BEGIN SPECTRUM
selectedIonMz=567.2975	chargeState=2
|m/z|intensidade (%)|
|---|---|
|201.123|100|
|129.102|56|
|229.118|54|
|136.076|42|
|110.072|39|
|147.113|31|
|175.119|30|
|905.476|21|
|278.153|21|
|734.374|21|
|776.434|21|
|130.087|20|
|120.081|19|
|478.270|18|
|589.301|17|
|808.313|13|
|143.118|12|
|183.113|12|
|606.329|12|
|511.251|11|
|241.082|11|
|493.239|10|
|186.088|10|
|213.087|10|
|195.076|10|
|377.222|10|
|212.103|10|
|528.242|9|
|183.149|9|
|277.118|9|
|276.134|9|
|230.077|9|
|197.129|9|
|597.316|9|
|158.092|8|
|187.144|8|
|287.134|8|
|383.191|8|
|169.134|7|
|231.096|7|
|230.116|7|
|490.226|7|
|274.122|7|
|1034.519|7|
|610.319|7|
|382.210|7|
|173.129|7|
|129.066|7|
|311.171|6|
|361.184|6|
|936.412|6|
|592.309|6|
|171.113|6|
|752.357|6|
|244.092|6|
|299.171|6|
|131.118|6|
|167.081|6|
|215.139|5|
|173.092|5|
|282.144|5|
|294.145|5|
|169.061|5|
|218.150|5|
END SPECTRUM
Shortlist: {"VEEGIQTVMK": "confident"}
Molecular formula: C48H84N12O17S
Error: +0.6 ppm
Intensity explained: 44%
Bond coverage: 8 of 9
Order not shown by the fragments: G4-I5
Peak annotations:
201.123	a2
129.102	y1-H2O
229.118	b2
147.113	y1
905.476	y8
278.153	y2
776.434	y7
130.087	y1-NH3
478.270	y4
589.301	y5-NH3
606.329	y5
377.222	y3
1034.519	y9
299.171	int(GIQ)

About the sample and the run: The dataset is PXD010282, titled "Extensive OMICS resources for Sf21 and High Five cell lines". The study covers Spodoptera frugiperda and Trichoplusia ni. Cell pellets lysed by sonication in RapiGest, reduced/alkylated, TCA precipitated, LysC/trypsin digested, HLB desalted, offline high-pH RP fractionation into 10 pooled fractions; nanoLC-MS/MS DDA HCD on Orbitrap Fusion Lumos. Sample details: strain: Sf21; material: cells; extract: tryptic peptides, high pH reversed-phase prefractionated; method: MaxQuant Andromeda peak list, HCD FTMS. enzyme=trypsin. Fragment peaks have been charge-reduced to 1+ wherever their charge could be determined.